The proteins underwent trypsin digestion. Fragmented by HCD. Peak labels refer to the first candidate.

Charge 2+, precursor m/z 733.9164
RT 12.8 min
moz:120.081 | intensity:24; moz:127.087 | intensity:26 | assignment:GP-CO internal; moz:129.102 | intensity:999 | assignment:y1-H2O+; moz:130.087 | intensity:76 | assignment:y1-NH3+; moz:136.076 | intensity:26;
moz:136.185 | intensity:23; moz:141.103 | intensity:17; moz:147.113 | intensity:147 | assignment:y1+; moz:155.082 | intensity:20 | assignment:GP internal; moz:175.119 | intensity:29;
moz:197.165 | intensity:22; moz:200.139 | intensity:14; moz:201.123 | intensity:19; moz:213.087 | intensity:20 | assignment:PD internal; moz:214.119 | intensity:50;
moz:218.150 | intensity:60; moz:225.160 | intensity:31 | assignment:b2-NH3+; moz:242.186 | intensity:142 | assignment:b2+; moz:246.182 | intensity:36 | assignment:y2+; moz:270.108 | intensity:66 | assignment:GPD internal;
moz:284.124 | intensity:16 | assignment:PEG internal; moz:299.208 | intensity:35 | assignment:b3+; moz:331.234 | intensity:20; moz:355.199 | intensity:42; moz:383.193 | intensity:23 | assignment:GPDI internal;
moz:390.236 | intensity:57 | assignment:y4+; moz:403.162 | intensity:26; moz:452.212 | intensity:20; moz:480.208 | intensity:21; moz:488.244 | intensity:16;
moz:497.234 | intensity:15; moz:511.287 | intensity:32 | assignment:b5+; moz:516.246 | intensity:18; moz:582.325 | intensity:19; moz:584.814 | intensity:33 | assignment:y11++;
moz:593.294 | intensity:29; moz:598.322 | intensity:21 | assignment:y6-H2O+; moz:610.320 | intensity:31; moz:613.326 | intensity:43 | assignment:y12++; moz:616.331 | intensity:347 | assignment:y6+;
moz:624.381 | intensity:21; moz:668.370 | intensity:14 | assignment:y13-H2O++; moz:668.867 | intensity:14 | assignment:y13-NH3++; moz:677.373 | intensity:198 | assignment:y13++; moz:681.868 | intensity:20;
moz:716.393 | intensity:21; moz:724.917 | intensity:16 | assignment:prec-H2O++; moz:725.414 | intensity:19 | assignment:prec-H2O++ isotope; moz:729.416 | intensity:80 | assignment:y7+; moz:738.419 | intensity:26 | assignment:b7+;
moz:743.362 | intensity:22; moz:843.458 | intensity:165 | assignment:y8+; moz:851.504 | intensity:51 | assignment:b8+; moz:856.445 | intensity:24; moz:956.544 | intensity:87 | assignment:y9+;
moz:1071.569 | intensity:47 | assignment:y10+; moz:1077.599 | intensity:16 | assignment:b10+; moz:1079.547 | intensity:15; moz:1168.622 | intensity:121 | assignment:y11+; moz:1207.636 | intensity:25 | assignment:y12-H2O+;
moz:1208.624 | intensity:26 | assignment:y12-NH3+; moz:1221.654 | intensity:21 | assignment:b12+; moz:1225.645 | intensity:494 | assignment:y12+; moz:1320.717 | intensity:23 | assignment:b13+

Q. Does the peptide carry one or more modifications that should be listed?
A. No.

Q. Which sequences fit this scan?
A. LKGPDINLPEGSVK - confident, 99%

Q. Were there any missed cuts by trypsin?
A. 1, C-terminal to K2.

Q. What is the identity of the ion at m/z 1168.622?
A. That's y11+ at m/z 1168.622, in other words the last 11 residues (PDINLPEGSVK), charge 1+.